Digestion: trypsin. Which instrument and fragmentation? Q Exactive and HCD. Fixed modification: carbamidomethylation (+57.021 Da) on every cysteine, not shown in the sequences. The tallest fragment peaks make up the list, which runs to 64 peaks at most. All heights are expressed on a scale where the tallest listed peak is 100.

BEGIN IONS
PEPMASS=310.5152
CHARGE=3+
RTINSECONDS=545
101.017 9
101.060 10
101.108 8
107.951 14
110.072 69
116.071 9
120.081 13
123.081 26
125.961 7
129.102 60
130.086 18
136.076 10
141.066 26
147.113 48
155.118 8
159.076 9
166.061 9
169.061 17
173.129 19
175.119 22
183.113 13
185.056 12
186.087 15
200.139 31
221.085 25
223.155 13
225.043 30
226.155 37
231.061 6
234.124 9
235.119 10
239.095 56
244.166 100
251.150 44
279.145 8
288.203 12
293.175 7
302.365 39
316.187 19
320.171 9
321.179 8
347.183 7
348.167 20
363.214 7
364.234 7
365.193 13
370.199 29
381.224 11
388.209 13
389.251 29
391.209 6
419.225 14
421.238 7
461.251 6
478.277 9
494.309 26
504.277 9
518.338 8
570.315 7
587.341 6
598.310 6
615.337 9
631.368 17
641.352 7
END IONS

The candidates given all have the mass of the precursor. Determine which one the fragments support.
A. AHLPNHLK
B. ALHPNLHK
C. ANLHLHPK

Final answer: C, ANLHLHPK.

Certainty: 0.99
Explained peaks: y1 = 147.113, y2 = 244.166, y3 = 381.224, y4 = 494.309, y5 = 631.368, y5^2 = 316.187, b2 = 186.087, y1-H2O = 129.102, y1-NH3 = 130.086, y2-H2O = 226.155, y3-H2O = 363.214, y7-NH3^2 = 421.238, b2-NH3 = 169.061, internal LHL = 364.234, internal NLH = 365.193, internal HLH = 388.209, internal NLHL = 478.277, imm K = 101.108, imm H = 110.072